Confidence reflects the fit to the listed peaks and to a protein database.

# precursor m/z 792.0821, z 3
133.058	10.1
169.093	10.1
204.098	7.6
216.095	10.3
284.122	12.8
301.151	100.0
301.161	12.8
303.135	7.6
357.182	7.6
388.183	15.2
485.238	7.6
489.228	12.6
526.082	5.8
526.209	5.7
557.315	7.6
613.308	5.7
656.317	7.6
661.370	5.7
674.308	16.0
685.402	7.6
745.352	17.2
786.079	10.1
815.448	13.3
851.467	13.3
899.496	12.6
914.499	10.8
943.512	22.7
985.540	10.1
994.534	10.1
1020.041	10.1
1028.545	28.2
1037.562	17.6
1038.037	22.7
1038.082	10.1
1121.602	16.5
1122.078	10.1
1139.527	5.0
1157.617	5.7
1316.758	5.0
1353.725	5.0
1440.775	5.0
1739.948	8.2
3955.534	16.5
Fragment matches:
mz,ion
204.098,y2 +AN
301.151,y3 +P
388.183,y4 +S
489.228,y5 +T
674.308,y7 +GQ
745.352,y8 +A
216.095,b2 +TN
303.135,b3 +S
815.448,b15++
943.512,b18++ +AGQ
1037.562,b20++ +TS
1121.602,b22++ +PA
284.122,y3-NH3
613.308,y12-H2O++
485.238,b5-H2O
899.496,b9-H2O
1739.948,b17-H2O
1028.545,b20-H2O++
786.079,precursor-H2O+++
Call: TNSSLLTSILTYHVVAGQTSPAN (0.90)
PTMs: none | Molecular formula: C103H168N28O36 | Calculated monoisotopic mass: 2373.2176 Da | Precursor mass error: +2.9 ppm | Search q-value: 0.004

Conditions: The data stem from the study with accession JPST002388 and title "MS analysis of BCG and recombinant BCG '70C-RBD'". Sample conditions: organism: Mycobacterium bovis BCG; medium: Sauton medium; extract: SDS-PAGE gel band, in-gel trypsin digest. Peptides were produced with trypsin as the protease. What were the spectra measured on? TripleTOF 5600.